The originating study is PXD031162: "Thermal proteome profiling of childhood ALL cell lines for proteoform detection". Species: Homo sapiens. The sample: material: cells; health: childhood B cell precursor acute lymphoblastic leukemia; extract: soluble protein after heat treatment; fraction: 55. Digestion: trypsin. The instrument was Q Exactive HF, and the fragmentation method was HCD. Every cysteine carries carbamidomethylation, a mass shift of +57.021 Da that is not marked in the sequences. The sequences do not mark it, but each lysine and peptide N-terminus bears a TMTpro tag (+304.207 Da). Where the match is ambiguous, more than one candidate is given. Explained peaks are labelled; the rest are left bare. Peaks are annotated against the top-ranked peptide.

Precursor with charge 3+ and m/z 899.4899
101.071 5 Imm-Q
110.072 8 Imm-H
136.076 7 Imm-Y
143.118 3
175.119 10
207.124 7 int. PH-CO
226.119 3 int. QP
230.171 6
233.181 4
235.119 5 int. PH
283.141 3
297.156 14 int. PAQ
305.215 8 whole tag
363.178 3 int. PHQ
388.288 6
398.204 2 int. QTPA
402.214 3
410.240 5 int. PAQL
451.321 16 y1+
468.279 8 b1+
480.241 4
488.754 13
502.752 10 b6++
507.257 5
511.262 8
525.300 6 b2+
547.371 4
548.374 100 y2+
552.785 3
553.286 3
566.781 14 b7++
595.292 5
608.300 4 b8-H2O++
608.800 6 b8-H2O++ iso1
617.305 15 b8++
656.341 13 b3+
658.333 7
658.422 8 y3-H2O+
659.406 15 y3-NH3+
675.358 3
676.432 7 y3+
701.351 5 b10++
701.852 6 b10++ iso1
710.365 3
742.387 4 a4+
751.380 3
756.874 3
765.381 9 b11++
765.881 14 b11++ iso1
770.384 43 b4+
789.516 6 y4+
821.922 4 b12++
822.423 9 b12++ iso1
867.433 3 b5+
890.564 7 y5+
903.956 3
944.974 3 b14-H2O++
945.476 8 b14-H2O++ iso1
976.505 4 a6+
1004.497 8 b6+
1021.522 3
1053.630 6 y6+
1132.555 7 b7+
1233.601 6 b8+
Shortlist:
1) YGMNPHQTPAQLYTLQPK isolated at M+1 [probable, 90%]
PTMs: only the fixed ones | Intensity explained: 81% | Bond coverage: 16 of 17 | Organism: Homo sapiens | Precursor neutral mass: 2695.448 Da (M+1 peak)